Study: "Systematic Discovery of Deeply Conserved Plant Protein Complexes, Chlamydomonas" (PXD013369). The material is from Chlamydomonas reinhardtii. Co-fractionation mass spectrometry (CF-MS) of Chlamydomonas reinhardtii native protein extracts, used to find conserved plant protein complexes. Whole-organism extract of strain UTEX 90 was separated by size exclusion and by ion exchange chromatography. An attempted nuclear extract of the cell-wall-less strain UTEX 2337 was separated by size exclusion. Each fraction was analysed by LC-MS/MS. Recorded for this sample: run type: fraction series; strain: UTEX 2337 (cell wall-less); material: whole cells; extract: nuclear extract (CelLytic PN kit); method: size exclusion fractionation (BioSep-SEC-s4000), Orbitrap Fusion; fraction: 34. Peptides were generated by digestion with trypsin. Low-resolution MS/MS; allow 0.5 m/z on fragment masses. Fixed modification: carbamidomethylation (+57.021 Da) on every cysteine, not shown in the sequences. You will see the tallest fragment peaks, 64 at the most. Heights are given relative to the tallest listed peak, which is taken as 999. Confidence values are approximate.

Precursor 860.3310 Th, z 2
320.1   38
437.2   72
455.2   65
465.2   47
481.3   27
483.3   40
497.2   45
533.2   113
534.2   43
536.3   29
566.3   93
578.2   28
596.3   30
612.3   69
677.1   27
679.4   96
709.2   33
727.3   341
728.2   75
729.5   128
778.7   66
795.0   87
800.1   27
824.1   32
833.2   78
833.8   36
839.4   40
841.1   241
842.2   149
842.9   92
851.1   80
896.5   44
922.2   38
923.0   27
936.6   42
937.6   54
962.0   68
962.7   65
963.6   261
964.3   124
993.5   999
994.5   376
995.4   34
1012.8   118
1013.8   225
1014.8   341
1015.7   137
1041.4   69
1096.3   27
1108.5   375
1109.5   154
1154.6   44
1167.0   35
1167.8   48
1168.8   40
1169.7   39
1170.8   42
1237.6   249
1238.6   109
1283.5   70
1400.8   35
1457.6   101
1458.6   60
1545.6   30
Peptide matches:
1. MMGYEDPGCLEMMR	99%
Modifications: only the fixed ones
Elemental formula: C69H110N18O23S5
Calculated monoisotopic mass: 1718.6595 Da
Share of listed intensity explained: 59%
Cleavages seen: 12 of 13
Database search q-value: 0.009
Taxon: Chlamydomonas reinhardtii
Precursor neutral mass: 1718.647 Da
Specificity: one end was not made by the enzyme
Order taken from the database: none
What each peak is: 993.5 = y8, 994.5 = y8 13C, 1108.5 = y9, 727.3 = b6, 1237.6 = y10, 1109.5 = y9 13C, 729.5 = y12^2+, 1238.6 = y10 13C, 1457.6 = y12, 679.4 = y5, 566.3 = y4, 795.0 = y13^2+, 851.1 = p-H2O^2+, 728.2 = b6 13C, 437.2 = y3, 1283.5 = b11, 1041.4 = b9, 612.3 = b5, 455.2 = a4, 1458.6 = y12 13C, 465.2 = b4-H2O, 497.2 = y8^2+, 896.5 = y7, 1154.6 = b10, 839.4 = y6, 483.3 = b4, 320.1 = b3, 1400.8 = y11, 1545.6 = b13